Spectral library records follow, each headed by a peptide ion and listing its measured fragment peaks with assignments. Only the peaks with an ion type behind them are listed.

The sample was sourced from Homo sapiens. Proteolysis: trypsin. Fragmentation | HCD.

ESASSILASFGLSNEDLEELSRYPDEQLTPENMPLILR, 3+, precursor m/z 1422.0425
1928.991=8 [y16] 1901.947=9 [y33++] 1845.417=56 [y32++] 1788.875=65 [y31++] 1779.878=12 [y31-H2O++] 1765.911=18 [y15]
1753.358=92 [y30++] 1744.859=19 [y30-NH3++] 1709.850=50 [y29++] 1636.318=100 [y28++] 1627.797=11 [y28-NH3++] 1607.808=19 [y27++]
1553.828=39 [y13] 1551.263=59 [y26++] 1507.759=17 [y25++] 1450.724=8 [y24++] 1386.210=14 [y23++] 1328.699=27 [y22++]
1296.739=13 [y11] 1207.625=18 [y20++] 1183.654=30 [y10] 1143.099=19 [y19++] 1086.561=22 [y18++] 1082.603=75 [y9]
1043.042=9 [y17++] 1032.500=9 [b11-H2O] 975.486=8 [b10-H2O] 856.508=13 [y7] 828.409=17 [b9-H2O] 759.386=11 [b8]
741.376=24 [b8-H2O] 688.357=13 [b7] 670.344=28 [b7-H2O] 611.425=19 [y5] 575.269=19 [b6] 557.258=43 [b6-H2O]
547.275=8 [a6] 462.183=7 [b5] 444.172=22 [b5-H2O] 375.152=7 [b4] 357.140=16 [b4-H2O]
Estimated confidence: 99%

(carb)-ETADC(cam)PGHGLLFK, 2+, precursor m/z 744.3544
1143.562=10 [y10] 1028.535=14 [y9] 868.506=74 [y8] 771.450=11 [y7] 714.431=21 [y6] 577.371=38 [y5]
575.330=32 [int(PGHGLL)] 462.246=26 [int(PGHGL)] 421.255=13 [int(HGLL)] 349.162=14 [int(PGHG)] 327.130=25 [b3-H2O] 308.171=11 [int(HGL)]
294.182=60 [y2] 288.119=35 [int(TAD)] 284.198=13 [int(GLL)] 274.103=41 [b2] 256.093=57 [b2-H2O] 173.056=96 [b1]
147.113=100 [y1] 145.061=32 [a1] 133.043=26 [imm C(cam)] 130.086=56 [y1-NH3] 129.102=92 [y1-H2O] 120.081=59 [imm F]
110.072=37 [imm H] 102.055=44 [imm E]
Estimated confidence: 99%

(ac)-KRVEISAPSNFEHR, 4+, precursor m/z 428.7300
886.419=25 [y7] 826.481=5 [b7] 798.483=6 [a7] 789.364=52 [y6] 772.346=5 [y6-NH3] 755.439=18 [b6]
737.432=22 [b6-H2O] 702.330=27 [y5] 668.408=15 [b5] 588.288=19 [y4] 555.325=85 [b4] 527.331=19 [a4]
479.232=10 [y8++] 443.713=100 [y7++] 441.221=13 [y3] 435.202=10 [y7-NH3++] 434.709=4 [y7-H2O++] 426.281=7 [b3]
395.185=13 [y6++] 385.220=6 [int(RVE)] 327.216=11 [b2] 312.178=27 [y2] 299.136=5 [int(PSN)] 296.145=20 [y7+++]
201.124=8 [int(IS)] 185.092=9 [int(PS)] 183.113=5 [int(IS-H2O)] 175.119=26 [y1] 173.129=5 [int(IS-CO)] 171.113=5 [b1]
159.076=6 [int(SA)] 157.097=10 [int(PS-CO)] 143.118=13 [a1] 131.082=15 [int(SA-CO)] 120.081=28 [imm F] 110.072=15 [imm H]
Estimated confidence: 90%

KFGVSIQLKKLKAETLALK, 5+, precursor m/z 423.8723
873.541=4 [y8] 745.447=13 [y7] 733.478=2 [y13-H2O++] 678.454=2 [y12++] 674.410=4 [y6] 545.368=5 [y5]
519.291=7 [b5] 501.289=6 [b5-H2O] 444.320=5 [y4] 432.262=17 [b4] 430.232=2 [int(KAET)] 415.231=4 [b4-NH3]
404.267=4 [a4] 370.283=2 [int(LKK)] 333.193=30 [b3] 331.235=41 [y3] 329.184=9 [int(SIQ)] 316.166=16 [b3-NH3]
315.183=5 [b3-H2O] 305.199=4 [a3] 304.167=2 [int(FGV)] 286.176=2 [int(TLA)] 276.172=8 [b2] 260.198=21 [y2]
259.144=10 [b2-NH3] 258.161=12 [b2-H2O] 244.130=2 [int(GVS)] 242.187=10 [y2-H2O] 242.151=7 [int(IQ)] 214.155=2 [int(IQ-CO)]
205.098=3 [int(FG)] 201.124=9 [int(SI)] 185.129=6 [int(LA)] 173.129=58 [int(SI-CO)] 157.134=12 [int(LA-CO)] 147.113=46 [y1]
130.087=37 [y1-NH3] 129.103=100 [y1-H2O] 120.081=17 [imm F]
Estimated confidence: 99%